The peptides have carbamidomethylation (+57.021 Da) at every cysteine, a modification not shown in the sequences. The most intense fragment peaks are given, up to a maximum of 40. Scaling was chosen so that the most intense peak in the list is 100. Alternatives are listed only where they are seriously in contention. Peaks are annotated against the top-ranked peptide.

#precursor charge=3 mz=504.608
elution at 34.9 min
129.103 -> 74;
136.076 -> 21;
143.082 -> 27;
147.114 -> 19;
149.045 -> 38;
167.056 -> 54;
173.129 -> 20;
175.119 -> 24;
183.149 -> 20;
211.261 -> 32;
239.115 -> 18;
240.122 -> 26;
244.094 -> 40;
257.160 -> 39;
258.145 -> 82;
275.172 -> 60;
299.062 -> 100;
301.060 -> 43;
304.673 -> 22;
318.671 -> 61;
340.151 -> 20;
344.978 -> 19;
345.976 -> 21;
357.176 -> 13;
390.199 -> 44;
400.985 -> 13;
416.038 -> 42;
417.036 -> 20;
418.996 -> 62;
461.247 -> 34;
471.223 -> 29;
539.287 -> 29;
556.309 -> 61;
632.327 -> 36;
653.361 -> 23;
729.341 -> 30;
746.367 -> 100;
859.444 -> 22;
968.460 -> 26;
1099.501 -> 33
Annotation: y6 at 746.367; y2-NH3 at 258.145; y1-H2O at 129.103; b5 at 556.309; b6-NH3 2+ at 318.671; y2 at 275.172; y3 at 390.199; y2-H2O at 257.160; y5 at 632.327; y6-NH3 at 729.341; b5-NH3 at 539.287; b6 at 653.361; y7 at 859.444; y1 at 147.114; LNE internal at 357.176
Sequence: LKENAPLNELDQK
Chance of being right: 0.99
Modifications: none
Calculated monoisotopic mass: 1510.7991 Da
Bond coverage: 7 of 12
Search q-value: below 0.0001
Protein: Oxidoreductase, FMN-binding (BruAb2_0331, Q579C2)
Organism: Brucella abortus
Precursor neutral mass: 1510.802 Da
Residues whose order the peaks leave open: L1-A5, E9-L10

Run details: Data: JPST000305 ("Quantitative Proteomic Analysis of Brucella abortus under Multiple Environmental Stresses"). Sample organism: Brucella abortus. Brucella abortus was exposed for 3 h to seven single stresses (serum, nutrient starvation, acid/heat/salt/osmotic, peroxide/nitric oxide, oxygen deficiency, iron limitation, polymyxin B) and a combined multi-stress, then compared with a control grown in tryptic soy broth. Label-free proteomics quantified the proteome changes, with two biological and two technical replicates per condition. Conditions of this sample: strain: 104-M; material: cells. Cleavage enzyme: trypsin. Spectra from Q Exactive.